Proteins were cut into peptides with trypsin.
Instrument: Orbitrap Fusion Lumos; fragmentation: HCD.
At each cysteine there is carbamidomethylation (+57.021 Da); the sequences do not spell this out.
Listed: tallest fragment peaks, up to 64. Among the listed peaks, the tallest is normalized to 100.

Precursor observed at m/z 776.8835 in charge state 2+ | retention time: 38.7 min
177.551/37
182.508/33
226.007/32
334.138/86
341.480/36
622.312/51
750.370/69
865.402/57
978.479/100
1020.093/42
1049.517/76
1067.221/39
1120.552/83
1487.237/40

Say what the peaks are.
334.138 is b3; 622.312 is y6; 750.370 is y7; 865.402 is y8; 978.479 is y9; 1049.517 is y10; 1120.552 is y11

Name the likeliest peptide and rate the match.
ADFVAAIDQGTTSTR, 99%

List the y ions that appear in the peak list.
y6, y7, y8, y9, y10 and y11.

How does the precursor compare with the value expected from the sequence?
theoretical_mz=776.8837; error=-0.3 ppm.